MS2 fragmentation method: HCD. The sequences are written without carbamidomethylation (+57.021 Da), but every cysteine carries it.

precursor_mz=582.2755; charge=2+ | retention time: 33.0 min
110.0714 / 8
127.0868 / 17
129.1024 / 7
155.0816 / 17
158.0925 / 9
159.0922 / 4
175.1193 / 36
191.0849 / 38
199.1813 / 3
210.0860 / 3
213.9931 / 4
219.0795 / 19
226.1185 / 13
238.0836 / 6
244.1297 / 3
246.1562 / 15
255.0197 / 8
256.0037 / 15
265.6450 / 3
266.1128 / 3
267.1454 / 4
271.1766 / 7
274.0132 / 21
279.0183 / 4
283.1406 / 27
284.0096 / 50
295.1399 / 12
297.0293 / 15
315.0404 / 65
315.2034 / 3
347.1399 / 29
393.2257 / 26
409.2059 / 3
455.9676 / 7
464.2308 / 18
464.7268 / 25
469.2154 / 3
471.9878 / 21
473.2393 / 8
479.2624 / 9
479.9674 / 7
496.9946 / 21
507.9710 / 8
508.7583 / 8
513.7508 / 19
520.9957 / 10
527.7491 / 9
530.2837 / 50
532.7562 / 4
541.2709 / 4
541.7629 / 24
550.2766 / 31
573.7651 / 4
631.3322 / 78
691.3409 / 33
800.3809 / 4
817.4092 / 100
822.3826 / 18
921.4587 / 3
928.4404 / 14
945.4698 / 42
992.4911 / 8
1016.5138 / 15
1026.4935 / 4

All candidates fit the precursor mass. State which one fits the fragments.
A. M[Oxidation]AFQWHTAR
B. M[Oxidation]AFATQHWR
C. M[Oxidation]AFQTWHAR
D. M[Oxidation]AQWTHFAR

M[Oxidation]AQWTHFAR, option D. Number of matched b and y ions: 7 for A, 6 for B, 7 for C and 14 for D.

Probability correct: 99%
Ions assigned:
H immonium 110.0714
b2-CH4SO 155.0816
y1-NH3 158.0925
W immonium 159.0922
y1 175.1193
a2 191.0849
b2 219.0795
y2 246.1562
y4²⁺ 265.6450
b3-CH4SO 283.1406
b3 347.1399
y3 393.2257
y6²⁺ 409.2059
y7-H2O²⁺ 464.2308
y7-NH3²⁺ 464.7268
y7²⁺ 473.2393
y8²⁺ 508.7583
y4 530.2837
precursor-CH4SO²⁺ 550.2766
precursor-NH3²⁺ 573.7651
y5 631.3322
y6-NH3 800.3809
y6 817.4092
y7-NH3 928.4404
y7 945.4698
y8 1016.5138